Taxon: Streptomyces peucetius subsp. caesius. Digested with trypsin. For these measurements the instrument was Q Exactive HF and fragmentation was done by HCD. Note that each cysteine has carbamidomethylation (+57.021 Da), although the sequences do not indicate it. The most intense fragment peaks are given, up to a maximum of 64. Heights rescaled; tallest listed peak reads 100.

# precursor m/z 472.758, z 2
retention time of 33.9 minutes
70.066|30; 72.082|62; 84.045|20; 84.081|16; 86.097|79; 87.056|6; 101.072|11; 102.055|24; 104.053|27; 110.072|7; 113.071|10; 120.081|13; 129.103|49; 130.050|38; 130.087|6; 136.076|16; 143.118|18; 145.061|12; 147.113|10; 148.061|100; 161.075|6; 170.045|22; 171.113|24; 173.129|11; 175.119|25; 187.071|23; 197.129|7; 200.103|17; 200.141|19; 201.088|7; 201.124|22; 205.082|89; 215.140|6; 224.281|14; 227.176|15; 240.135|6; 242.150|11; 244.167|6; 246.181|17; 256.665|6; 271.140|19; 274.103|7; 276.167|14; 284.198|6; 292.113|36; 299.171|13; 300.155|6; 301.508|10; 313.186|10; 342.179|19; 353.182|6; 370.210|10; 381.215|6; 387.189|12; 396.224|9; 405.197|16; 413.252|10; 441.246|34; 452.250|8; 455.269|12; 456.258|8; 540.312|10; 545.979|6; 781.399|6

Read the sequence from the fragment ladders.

The uncharged mass of the precursor at m/z 472.758 (2+) is 943.501 Da.

y series (read from the C-terminus; start 19.018, water plus a proton):
y1 148.061: +129.043 = E
y2 205.082: +57.021 = G
y3 292.113: +87.031 = S
y4 405.197: +113.084 = L/I
Interval from the last y ion to the full peptide (MH+): 539.31 = a gap (residues unknown)

We read the b series from the N-terminus, starting from a proton (1.007):
b2 171.113: +170.106 = possibly A + V, or G + L/I
b3 242.150: +71.037 = A
b4 370.210: +128.060 = Q
b5 441.246: +71.036 = A
b6 540.312: +99.066 = V

These singly charged ions give only part of the sequence: {170.106}AQAVLSGE. Read L as L or I.

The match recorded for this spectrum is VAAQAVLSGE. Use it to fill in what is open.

170.106 = VA (calculated 170.106)
Calculated mass 943.497 Da; observed 943.501 Da.

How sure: 0.99
Annotation: 72.082 is immonium V; 84.045 is immonium E-H2O; 86.097 is immonium L/I; 101.072 is immonium Q; 102.055 is immonium E; 130.050 is y1-H2O; 143.118 is a2; 145.061 is SG internal; 148.061 is y1; 171.113 is b2; 173.129 is LS-CO internal; 187.071 is y2-H2O; 200.103 is AQ internal; 201.124 is LS internal; 205.082 is y2; 242.150 is b3; 271.140 is AAQ internal; 274.103 is y3-H2O; 284.198 is AVL internal; 292.113 is y3; 299.171 is QAV internal; 342.179 is AAQA internal; 353.182 is b4-NH3; 370.210 is b4; 387.189 is y4-H2O; 405.197 is y4; 413.252 is a5; 441.246 is b5; 540.312 is b6